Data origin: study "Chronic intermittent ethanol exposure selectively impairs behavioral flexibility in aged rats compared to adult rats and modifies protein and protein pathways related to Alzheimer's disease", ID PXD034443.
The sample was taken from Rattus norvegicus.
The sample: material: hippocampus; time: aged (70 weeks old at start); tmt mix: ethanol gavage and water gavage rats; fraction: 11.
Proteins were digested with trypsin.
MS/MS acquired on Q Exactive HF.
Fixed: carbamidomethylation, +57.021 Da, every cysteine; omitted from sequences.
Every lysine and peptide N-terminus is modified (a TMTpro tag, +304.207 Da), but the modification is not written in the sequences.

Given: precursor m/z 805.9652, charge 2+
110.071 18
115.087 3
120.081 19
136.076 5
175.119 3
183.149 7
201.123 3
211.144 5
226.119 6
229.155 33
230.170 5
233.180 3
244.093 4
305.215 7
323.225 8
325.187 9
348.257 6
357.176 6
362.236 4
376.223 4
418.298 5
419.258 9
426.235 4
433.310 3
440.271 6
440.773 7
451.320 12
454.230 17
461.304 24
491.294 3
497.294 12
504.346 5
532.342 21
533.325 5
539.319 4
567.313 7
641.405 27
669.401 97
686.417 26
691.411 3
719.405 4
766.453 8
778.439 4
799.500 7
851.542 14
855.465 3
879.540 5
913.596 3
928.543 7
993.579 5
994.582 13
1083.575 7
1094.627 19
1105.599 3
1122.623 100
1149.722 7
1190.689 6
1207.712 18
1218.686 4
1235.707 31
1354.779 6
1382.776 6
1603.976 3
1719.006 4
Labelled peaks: {"y2+ +PL": 229.155, "y3+ +F": 376.223, "b1+ +N": 419.258, "b2+ +L": 532.342, "b3+ +H": 669.401, "b4+ +P": 766.453, "b5+ +L": 879.540, "b5++": 440.271, "b6+ +N": 993.579, "b6++": 497.294, "b7+ +E": 1122.623, "b8+ +L": 1235.707, "b9+ +F": 1382.776, "y2-H2O+": 211.144, "b7-NH3+": 1105.599, "b8-NH3+": 1218.686, "a2+": 504.346, "a3+": 641.405, "a5+": 851.542, "a7+": 1094.627, "a8+": 1207.712, "a9+": 1354.779, "internal NE": 244.093, "internal PLN": 325.187, "internal LNE": 357.176, "internal PLNE": 454.230, "internal PLNEL": 567.313, "H immonium": 110.071, "F immonium": 120.081, "intact tag": 305.215, "b5++ 13C": 440.773}
Sequence: NLHPLNELFPL
Certainty: very strong, 99%
Elemental formula: C70[13C]7H120N16[15N]2O19 | Theoretical neutral mass: 1609.9153 Da | Intensity explained: 72% | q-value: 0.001 | Cleavage: one end was not made by the enzyme